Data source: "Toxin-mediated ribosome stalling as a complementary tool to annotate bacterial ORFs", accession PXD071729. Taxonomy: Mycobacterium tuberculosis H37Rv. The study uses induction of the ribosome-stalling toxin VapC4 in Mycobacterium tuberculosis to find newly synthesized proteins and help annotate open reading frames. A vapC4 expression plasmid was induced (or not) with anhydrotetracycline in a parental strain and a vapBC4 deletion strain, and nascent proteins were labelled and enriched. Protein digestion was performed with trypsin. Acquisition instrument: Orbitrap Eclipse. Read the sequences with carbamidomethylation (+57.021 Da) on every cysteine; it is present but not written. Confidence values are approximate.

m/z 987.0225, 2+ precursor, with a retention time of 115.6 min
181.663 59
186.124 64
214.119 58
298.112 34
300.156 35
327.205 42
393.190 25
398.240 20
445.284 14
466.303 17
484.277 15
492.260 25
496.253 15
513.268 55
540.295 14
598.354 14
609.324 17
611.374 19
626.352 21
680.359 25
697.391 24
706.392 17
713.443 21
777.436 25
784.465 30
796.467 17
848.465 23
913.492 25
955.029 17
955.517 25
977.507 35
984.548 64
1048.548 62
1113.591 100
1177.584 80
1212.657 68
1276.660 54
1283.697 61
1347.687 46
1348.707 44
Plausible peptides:
1. NVLADLAVEAEAATIVAM(ox)R (confident)
Modifications: oxidation on M18 | Elemental formula: C84H145N23O29S | Calculated monoisotopic mass: 1972.0299 Da | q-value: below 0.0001 | Protein: Probable acyl-CoA dehydrogenase FadE8 (fadE8, I6X9J0) | Location: 334-352
Assignments:
- 186.124: a2
- 214.119: b2
- 300.156: int(LAD)
- 327.205: b3
- 393.190: y3
- 398.240: b4
- 492.260: y4
- 513.268: b5
- 598.354: a6
- 609.324: b6-NH3
- 626.352: b6
- 680.359: b7-NH3
- 697.391: b7
- 706.392: y6
- 777.436: y7
- 784.465: y8-CH4SO
- 796.467: b8
- 848.465: y8
- 955.029: precursor-CH4SO++
- 977.507: y9
- 984.548: y10-CH4SO
- 1048.548: y10
- 1113.591: y11-CH4SO
- 1177.584: y11
- 1212.657: y12-CH4SO
- 1276.660: y12
- 1283.697: y13-CH4SO
- 1347.687: y13